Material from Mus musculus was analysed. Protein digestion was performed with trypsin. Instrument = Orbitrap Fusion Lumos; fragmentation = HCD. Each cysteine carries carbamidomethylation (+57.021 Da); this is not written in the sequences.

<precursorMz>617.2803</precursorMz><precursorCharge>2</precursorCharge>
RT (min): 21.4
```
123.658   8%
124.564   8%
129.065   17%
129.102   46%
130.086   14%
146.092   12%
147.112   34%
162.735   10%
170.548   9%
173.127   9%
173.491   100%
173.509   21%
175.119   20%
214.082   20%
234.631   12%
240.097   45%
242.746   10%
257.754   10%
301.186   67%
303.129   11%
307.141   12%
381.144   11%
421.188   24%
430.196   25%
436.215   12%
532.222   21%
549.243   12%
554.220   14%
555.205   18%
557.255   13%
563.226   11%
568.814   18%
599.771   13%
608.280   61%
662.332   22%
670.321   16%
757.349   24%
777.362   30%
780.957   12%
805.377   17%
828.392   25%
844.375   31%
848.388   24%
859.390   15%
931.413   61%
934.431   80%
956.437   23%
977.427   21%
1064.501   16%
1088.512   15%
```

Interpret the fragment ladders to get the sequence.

In neutral form, the 2+ precursor at m/z 617.2803 has a mass of 1232.546 Da.

Series: y; read from: C-terminus; start: water plus a proton (19.018):
y1 147.112: +128.094 = K
y2 307.141: +160.029 = C(+57.02)
y3 421.188: +114.047 = N
y4 549.243: +128.055 = Q
y5 662.332: +113.089 = L/I
y6 777.362: +115.030 = D
y7 848.388: +71.026 = A
y8 977.427: +129.039 = E
Beyond the last y ion, up to the whole peptide (MH+): 256.13 = possibly Q + Q

Sequence with mass gaps: (256.13 Da)EADLQNCK. Any L could be I.

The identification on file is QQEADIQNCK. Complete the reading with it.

Gap 256.13 -> QQ (256.117)
The peptide's calculated mass is 1232.546 Da.

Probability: 0.99
Matched peaks:
y1: 147.112
y2: 307.141
y3: 421.188
y4: 549.243
y5: 662.332
y6: 777.362
y7: 848.388
y8: 977.427
y1-H2O: 129.102
y1-NH3: 130.086
y4-NH3: 532.222
b2-NH3: 240.097
b5-H2O: 554.220
b5-NH3: 555.205
parent-H2O^2: 608.280